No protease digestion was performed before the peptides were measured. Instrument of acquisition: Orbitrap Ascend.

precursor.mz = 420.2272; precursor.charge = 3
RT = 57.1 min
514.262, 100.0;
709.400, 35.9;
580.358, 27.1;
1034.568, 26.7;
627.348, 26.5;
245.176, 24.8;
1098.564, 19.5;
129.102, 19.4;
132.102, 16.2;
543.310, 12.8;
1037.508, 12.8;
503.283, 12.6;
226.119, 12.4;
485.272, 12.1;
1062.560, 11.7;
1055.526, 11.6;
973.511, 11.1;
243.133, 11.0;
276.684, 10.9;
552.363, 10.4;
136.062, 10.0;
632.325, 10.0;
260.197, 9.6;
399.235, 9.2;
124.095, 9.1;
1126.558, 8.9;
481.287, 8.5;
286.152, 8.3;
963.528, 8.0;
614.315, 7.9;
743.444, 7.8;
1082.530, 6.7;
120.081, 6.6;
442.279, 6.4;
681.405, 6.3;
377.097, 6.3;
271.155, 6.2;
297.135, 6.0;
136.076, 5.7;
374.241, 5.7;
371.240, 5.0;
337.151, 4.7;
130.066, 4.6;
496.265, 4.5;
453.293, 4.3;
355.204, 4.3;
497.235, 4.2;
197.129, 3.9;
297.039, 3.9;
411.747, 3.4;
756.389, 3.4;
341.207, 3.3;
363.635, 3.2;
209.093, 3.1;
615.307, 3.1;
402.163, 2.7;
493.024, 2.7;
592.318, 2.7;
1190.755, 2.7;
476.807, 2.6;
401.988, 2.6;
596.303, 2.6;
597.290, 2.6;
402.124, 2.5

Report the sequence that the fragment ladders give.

At charge 3+, a precursor m/z of 420.2272 gives a neutral mass of 1257.660 Da.

Reading from the C-terminal end, the y series starts at water plus a proton (19.018):
y1 132.102: +113.084 = L/I
y2 260.197: +128.095 = K
y3 374.241: +114.044 = N
y4 503.283: +129.042 = E
y5 632.325: +129.042 = E
Gap between the last y ion and the whole peptide (MH+): 626.34 = residues not identified by this step

Here is the b series, read from the N-terminus and starting from a proton (1.007):
b2 286.152: +285.145 = a mass that would fit E + R, or V + W
b3 399.235: +113.083 = L/I
b4 514.262: +115.027 = D
b5 627.348: +113.086 = L/I
b6 756.389: +129.041 = E

Combined: [285.145]LDLEENKL. These steps give only the mass of each gap. Each L may be isoleucine.

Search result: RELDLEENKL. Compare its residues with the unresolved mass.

Gap 285.145 -> RE (285.144)
Total: 1257.656 Da calculated, 1257.660 Da from the precursor.

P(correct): 0.99
Assigned peaks:
132.10,y1
260.20,y2
374.24,y3
503.28,y4
632.33,y5
286.15,b2
399.24,b3
514.26,b4
627.35,b5
756.39,b6
485.27,y4-H2O
614.32,y5-H2O
497.24,b4-NH3
371.24,a3